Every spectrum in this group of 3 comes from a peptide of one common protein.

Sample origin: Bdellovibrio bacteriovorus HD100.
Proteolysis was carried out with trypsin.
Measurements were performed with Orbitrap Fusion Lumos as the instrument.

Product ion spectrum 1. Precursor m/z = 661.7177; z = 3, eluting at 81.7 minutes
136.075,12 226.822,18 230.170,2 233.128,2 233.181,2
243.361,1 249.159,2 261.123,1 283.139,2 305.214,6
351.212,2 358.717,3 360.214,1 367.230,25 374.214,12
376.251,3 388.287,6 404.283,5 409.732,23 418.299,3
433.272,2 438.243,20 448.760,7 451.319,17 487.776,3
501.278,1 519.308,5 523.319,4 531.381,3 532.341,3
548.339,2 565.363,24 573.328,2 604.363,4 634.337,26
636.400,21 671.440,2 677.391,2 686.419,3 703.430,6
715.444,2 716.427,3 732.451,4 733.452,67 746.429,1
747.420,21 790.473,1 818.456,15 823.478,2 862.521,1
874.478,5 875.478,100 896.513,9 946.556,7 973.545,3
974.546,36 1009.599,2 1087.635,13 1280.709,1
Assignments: 451.319: y1 | 565.363: y2 | 636.400: y3 | 733.452: y4 | 367.230: y4 2+ | 896.513: y5 | 448.760: y5 2+ | 1009.599: y6 | 404.283: b1 | 519.308: b2 | 634.337: b3 | 747.420: b4 | 818.456: b5 | 875.478: b6 | 974.546: b7 | 1087.635: b8 | 548.339: y2-NH3 | 715.444: y4-H2O | 716.427: y4-NH3 | 358.717: y4-NH3 2+ | 946.556: a7 | 233.128: int YP-CO | 261.123: int YP | 283.139: int PAN | 136.075: Imm-Y | 305.214: cleaved tag
ID: (+304.21)-VDDLAGVLYPANK(+304.21)
Reliability: 99%
Probably co-isolated: (+304.21)-ELGVPFNVHLEVVAR (3+), giving 604.363: b3 | 686.419: y6 | 703.430: b4 | 823.478: y7 | 1280.709: y11

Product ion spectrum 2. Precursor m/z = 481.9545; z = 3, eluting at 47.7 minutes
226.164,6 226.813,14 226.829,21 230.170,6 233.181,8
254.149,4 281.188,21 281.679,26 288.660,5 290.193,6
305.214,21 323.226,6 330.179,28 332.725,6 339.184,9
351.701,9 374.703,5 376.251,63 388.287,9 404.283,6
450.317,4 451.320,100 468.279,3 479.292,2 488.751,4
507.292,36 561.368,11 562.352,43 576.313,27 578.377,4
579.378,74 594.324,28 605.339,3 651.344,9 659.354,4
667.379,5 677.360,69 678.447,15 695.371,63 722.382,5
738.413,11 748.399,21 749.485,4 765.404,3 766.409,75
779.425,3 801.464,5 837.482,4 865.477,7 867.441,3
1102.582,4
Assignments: 451.320: y1 | 226.164: y1 2+ | 579.378: y2 | 290.193: y2 2+ | 678.447: y3 | 749.485: y4 | 376.251: b1 | 507.292: b2 | 594.324: b3 | 695.371: b4 | 766.409: b5 | 865.477: b6 | 561.368: y2-H2O | 562.352: y2-NH3 | 281.679: y2-NH3 2+ | 576.313: b3-H2O | 677.360: b4-H2O | 748.399: b5-H2O | 667.379: a4 | 738.413: a5 | 837.482: a6 | 305.214: cleaved tag
ID: (+304.21)-AMSTAVQK(+304.21)
Reliability: 99%

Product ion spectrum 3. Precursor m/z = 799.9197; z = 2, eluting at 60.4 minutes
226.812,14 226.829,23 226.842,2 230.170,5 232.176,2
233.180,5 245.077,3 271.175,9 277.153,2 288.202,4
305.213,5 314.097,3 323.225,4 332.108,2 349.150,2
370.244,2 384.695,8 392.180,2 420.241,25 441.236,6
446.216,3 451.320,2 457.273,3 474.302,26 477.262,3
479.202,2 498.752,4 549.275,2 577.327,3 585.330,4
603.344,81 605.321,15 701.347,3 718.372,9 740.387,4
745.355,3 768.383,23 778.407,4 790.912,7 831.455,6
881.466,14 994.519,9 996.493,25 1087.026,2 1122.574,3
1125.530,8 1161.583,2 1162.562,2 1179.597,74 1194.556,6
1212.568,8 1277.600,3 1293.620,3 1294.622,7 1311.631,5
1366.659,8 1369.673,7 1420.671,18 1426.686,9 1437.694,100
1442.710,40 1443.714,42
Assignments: 288.202: y2 | 474.302: y4 | 603.344: y5 | 718.372: y6 | 831.455: y7 | 994.519: y8 | 1122.574: y9 | 1179.597: y10 | 420.241: b1 | 477.262: b2 | 605.321: b3 | 768.383: b4 | 881.466: b5 | 996.493: b6 | 1125.530: b7 | 1212.568: b8 | 1311.631: b9 | 271.175: y2-NH3 | 370.244: y3-NH3 | 457.273: y4-NH3 | 585.330: y5-H2O | 701.347: y6-NH3 | 1161.583: y10-H2O | 1162.562: y10-NH3 | 1194.556: b8-H2O | 1293.620: b9-H2O | 577.327: a3 | 740.387: a4 | 790.912: prec-H2O 2+ | 245.077: int DE | 277.153: int YI | 314.097: int DES-H2O | 332.108: int DES | 349.150: int GQY | 392.180: int YID | 305.213: cleaved tag
ID: (+304.21)-DGQYIDESVLR
Reliability: 99%

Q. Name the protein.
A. Putative exonuclease (Bd3140, Q6MIL5).

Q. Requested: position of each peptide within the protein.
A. DGQYIDESVLR (46-56), AMSTAVQK (233-240), VDDLAGVLYPANK (836-848).

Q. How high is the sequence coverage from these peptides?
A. 4% (32 of 907 residues).